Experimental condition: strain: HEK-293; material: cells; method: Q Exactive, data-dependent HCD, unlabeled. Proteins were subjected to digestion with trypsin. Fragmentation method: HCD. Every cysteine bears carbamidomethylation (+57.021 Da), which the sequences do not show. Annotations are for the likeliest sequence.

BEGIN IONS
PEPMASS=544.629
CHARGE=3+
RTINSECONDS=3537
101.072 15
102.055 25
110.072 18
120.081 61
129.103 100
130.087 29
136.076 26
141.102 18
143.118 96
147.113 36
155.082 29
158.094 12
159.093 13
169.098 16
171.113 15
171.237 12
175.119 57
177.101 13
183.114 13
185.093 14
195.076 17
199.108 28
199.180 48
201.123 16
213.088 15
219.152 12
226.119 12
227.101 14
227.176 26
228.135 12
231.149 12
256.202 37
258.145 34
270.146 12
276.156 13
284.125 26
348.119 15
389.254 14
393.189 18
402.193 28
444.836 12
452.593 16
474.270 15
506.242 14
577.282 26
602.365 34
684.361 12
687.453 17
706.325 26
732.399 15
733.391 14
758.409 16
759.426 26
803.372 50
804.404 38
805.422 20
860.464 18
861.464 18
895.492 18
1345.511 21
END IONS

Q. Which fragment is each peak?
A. 147.113 -> y1, 276.156 -> y2, 506.242 -> y4, 577.282 -> y5, 706.325 -> y6, 803.372 -> y7, 402.193 -> y7^2, 389.254 -> b3, 602.365 -> b6, 129.103 -> y1-H2O, 130.087 -> y1-NH3, 258.145 -> y2-H2O, 393.189 -> y7-H2O^2, 228.135 -> internal-GGL, 102.055 -> immonium E, 120.081 -> immonium F

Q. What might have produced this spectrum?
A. KIFVGGLNPEATEEK (prob. 99%)

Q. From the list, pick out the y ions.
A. y1, y2, y4, y5, y6 and y7.

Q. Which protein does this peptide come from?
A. Isoform 2 of Heterogeneous nuclear ribonucleoprotein A/B (HNRNPAB, Q99729-2, Homo sapiens), residues 155 to 169; the same sequence is also encoded elsewhere (other genes: 1).

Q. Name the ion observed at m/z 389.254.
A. Identity of m/z 389.254: b3 - the first 3 residues (KIF), charge 1+.